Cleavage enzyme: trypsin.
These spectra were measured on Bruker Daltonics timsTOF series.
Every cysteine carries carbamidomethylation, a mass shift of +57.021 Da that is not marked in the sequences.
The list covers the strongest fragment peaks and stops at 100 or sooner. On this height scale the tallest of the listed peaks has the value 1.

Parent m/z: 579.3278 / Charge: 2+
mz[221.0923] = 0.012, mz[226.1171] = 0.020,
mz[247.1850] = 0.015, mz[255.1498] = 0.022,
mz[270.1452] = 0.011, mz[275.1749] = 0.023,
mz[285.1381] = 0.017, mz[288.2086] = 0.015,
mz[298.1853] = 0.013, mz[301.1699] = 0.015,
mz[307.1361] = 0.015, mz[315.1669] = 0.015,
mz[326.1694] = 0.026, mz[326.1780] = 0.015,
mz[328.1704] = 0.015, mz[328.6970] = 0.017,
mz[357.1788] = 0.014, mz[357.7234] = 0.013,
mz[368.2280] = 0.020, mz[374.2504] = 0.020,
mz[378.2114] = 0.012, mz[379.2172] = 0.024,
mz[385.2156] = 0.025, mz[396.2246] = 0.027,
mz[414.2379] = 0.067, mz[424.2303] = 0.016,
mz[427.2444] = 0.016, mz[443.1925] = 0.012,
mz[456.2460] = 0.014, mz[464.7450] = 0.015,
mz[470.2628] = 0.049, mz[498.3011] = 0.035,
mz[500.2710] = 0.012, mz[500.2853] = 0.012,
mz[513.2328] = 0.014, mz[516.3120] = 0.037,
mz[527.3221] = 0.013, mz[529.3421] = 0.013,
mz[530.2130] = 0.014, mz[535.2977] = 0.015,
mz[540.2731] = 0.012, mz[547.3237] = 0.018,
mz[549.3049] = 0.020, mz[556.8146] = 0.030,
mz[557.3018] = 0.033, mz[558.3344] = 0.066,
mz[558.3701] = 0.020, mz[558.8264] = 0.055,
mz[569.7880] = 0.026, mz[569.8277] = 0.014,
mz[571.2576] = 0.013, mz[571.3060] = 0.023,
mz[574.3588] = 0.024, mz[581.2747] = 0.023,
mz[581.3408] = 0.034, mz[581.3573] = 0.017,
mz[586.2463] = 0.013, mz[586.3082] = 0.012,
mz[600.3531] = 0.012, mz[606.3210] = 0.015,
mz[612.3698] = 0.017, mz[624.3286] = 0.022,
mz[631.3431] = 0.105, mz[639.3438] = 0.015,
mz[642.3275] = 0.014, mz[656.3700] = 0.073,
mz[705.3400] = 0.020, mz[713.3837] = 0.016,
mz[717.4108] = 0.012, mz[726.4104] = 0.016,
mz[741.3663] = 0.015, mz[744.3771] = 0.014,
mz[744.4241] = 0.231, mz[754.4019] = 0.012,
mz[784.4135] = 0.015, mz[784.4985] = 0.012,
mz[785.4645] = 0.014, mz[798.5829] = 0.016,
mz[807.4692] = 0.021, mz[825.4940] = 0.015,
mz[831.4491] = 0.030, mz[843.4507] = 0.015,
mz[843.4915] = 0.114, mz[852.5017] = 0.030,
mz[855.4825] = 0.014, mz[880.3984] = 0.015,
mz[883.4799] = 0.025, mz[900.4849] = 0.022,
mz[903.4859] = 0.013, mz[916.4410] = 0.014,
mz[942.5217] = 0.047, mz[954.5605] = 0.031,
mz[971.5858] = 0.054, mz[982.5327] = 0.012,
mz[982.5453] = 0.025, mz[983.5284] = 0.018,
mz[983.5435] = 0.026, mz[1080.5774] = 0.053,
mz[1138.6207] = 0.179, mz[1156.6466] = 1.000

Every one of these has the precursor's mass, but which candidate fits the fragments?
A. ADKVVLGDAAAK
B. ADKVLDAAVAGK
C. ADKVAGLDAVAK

It's B: ADKVLDAAVAGK. b and y ion matches: 5 for A, 12 for B and 5 for C.

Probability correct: 99%
Peaks accounted for:
275.17 → y3
516.31 → y6
631.34 → y7
744.42 → y8
843.49 → y9
971.59 → y10
315.17 → b3
414.24 → b4
527.32 → b5
713.38 → b7
784.41 → b8
883.48 → b9
726.41 → y8-H2O
825.49 → y9-H2O
954.56 → y10-NH3
535.30 → y11-NH3++
396.22 → b4-H2O
624.33 → b6-H2O
357.18 → internal DAAV